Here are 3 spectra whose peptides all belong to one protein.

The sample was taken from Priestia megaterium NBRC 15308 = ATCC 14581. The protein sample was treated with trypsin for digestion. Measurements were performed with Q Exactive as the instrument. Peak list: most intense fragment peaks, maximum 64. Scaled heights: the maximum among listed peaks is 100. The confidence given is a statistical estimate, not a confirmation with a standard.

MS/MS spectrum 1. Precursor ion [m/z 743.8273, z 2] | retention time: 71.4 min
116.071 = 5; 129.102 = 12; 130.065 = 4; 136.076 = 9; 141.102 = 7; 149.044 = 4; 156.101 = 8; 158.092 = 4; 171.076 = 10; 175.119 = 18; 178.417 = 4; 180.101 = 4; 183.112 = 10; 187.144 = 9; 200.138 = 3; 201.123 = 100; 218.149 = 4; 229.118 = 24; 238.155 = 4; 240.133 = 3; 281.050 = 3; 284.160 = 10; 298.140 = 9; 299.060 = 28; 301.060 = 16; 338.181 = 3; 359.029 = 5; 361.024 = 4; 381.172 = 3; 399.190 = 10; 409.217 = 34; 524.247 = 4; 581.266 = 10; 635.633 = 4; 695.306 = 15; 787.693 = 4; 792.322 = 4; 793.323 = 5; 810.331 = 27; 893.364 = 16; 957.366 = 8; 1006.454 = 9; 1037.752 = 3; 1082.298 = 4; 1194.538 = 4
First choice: DISTLM[Oxidation]DNGDAYR
Posterior probability: 99%
Peaks accounted for: 175.12 y1+, 338.18 y2+, 409.22 y3+, 524.25 y4+, 581.27 y5+, 695.31 y6+, 810.33 y7+, 957.37 y8+, 229.12 b2+, 158.09 y1-NH3+, 792.32 y7-H2O+, 893.36 y8-CH4SO+, 1006.45 y9-CH4SO+, 1194.54 y11-CH4SO+, 298.14 b3-H2O+, 399.19 b4-H2O+, 201.12 a2+, 136.08 imm. Y

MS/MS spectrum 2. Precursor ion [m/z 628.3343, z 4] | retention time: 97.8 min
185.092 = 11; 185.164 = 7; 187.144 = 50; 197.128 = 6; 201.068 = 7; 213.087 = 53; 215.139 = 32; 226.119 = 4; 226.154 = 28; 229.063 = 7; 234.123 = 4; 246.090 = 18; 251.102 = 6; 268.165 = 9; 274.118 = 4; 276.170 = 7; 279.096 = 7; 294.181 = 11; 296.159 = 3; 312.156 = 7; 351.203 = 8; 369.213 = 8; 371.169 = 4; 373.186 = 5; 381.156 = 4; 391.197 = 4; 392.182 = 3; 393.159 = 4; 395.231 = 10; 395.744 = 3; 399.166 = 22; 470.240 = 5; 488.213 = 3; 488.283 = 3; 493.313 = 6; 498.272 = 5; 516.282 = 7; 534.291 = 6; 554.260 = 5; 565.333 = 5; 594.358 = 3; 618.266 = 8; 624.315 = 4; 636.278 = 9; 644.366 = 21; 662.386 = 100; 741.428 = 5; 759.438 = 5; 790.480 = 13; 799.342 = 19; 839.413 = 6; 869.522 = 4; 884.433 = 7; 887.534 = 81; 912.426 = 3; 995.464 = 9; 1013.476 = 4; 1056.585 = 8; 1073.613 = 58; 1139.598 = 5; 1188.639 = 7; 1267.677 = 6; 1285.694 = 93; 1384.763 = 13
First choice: MNFKDYITIVPDWPKPGITFK
Posterior probability: 99%
Peaks accounted for: 294.18 y2+, 395.23 y3+, 565.33 y5+, 662.39 y6+, 790.48 y7+, 395.74 y7++, 887.53 y8+, 1073.61 y9+, 1188.64 y10+, 1285.69 y11+, 1384.76 y12+, 246.09 b2+, 393.16 b3+, 636.28 b5+, 799.34 b6+, 912.43 b7+, 1013.48 b8+, 276.17 y2-H2O+, 869.52 y8-H2O+, 1056.59 y9-NH3+, 1267.68 y11-H2O+, 229.06 b2-NH3+, 618.27 b5-H2O+, 995.46 b8-H2O+, 884.43 a7+, 185.09 PD-CO internal, 187.14 IT-CO internal, 197.13 VP internal, 213.09 PD internal, 215.14 IT internal, 226.15 PK internal, 251.10 DY-CO internal, 268.17 PGI internal, 279.10 DY internal, 312.16 VPD internal, 369.21 PGIT internal, 391.20 FKD internal, 392.18 DYI internal, 399.17 PDW internal, 493.31 PKPGI internal, 516.28 PGITF internal, 554.26 FKDY internal, 594.36 PKPGIT internal, 624.32 PDWPK internal

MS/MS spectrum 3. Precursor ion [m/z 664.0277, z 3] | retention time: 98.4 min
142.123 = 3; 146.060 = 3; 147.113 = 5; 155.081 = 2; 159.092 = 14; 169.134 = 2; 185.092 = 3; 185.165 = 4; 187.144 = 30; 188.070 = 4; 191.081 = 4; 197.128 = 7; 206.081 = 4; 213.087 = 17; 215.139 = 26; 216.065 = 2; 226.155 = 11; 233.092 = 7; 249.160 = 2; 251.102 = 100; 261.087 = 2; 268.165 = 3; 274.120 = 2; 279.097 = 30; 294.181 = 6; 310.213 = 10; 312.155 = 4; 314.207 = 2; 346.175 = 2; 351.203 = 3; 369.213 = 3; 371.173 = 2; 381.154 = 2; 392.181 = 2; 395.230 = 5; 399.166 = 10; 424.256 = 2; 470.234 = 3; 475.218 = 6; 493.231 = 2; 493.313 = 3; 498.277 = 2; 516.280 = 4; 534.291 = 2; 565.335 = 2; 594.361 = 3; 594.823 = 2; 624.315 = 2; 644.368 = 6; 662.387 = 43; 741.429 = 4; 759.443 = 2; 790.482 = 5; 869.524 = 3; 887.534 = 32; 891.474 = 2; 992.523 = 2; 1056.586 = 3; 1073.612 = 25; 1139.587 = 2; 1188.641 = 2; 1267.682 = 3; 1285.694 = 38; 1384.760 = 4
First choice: DYITIVPDWPKPGITFK
Posterior probability: 99%
Peaks accounted for: 147.11 y1+, 294.18 y2+, 395.23 y3+, 565.34 y5+, 662.39 y6+, 790.48 y7+, 887.53 y8+, 1073.61 y9+, 1188.64 y10+, 594.82 y10++, 1285.69 y11+, 1384.76 y12+, 279.10 b2+, 392.18 b3+, 493.23 b4+, 869.52 y8-H2O+, 1056.59 y9-NH3+, 1267.68 y11-H2O+, 261.09 b2-H2O+, 475.22 b4-H2O+, 251.10 a2+, 155.08 PG internal, 169.13 VP-CO internal, 185.09 PD-CO internal, 187.14 IT-CO internal, 197.13 VP internal, 213.09 PD internal, 215.14 IT internal, 226.16 PK internal, 268.17 PGI internal, 310.21 IVP internal, 312.16 VPD internal, 314.21 TIV internal, 369.21 PGIT internal, 399.17 PDW internal, 493.31 PKPGI internal, 516.28 PGITF internal, 594.36 PKPGIT internal, 624.32 PDWPK internal, 159.09 imm. W

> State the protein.
Adenine phosphoribosyltransferase (apt, A0A0B6ANZ9).

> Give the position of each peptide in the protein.
MNFKDYITIVPDWPKPGITFK (1-21), DYITIVPDWPKPGITFK (5-21), DISTLMDNGDAYR (22-34).

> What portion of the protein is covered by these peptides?
Out of 170 residues, 34; that is 20%.